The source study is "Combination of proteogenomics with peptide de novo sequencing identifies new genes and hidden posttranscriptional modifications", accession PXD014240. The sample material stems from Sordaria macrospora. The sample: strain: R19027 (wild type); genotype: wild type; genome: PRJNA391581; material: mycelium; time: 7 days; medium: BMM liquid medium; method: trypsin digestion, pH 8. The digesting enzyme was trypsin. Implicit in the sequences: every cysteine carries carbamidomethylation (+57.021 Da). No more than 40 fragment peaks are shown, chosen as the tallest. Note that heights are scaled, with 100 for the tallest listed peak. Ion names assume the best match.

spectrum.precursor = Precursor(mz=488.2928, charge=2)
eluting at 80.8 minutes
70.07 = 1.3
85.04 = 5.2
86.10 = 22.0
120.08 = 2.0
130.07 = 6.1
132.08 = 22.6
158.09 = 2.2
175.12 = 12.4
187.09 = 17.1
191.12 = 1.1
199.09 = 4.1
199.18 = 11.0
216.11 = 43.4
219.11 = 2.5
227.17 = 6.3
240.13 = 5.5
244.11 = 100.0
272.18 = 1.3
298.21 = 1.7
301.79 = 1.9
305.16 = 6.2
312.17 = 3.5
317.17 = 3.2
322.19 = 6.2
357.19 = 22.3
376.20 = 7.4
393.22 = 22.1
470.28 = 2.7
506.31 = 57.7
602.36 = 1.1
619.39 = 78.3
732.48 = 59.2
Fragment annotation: {"86.10": "Imm-L/I", "120.08": "Imm-F", "158.09": "y1-NH3+", "175.12": "y1+", "191.12": "internal AF-CO", "199.18": "internal LL-CO", "216.11": "a2+", "219.11": "internal AF", "227.17": "internal LL", "244.11": "b2+", "298.21": "internal LIA", "305.16": "y2-NH3+", "322.19": "y2+", "357.19": "b3+", "376.20": "y3-NH3+", "393.22": "y3+", "470.28": "b4+", "506.31": "y4+", "602.36": "y5-NH3+", "619.39": "y5+", "732.48": "y6+"}
Sequences that fit:
* GWLLIAFR - high
Modified residues: none
Formula: C49H74N12O9
Monoisotopic mass: 974.5702 Da
Protein match: laccase (SMACR_06098, A0A8S8ZT16)
Protein positions: 530-537
Protein's organism: Sordaria macrospora